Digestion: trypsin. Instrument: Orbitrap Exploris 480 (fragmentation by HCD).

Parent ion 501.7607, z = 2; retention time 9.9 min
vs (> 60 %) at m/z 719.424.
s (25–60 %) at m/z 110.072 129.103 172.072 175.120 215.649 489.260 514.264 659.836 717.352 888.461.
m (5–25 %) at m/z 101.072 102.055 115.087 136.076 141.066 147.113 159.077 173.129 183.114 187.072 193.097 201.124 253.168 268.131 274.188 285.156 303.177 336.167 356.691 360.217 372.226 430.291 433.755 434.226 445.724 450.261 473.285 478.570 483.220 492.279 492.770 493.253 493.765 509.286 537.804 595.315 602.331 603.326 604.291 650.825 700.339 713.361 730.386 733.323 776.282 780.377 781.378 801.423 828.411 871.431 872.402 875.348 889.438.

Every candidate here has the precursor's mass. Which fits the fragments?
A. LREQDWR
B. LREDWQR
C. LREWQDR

Answer: B

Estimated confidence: 0.99
Identified fragments: 175.120 y1; 489.260 y3; 514.264 b4; 889.438 y6; 733.323 y5; 493.253 precursor-17(2+); 828.411 b6; 700.339 b5; 102.055 Imm-E; 872.402 y6-17; 871.431 y6-18; 253.168 b2-17; 101.072 Imm-Q; 303.177 y2; 604.291 y4
Another precursor seems to contribute: LSAQEGLQR (2+), giving 201.124 b2; 473.285 y4; 602.331 y5; 730.386 y6; 801.423 y7; 888.461 y8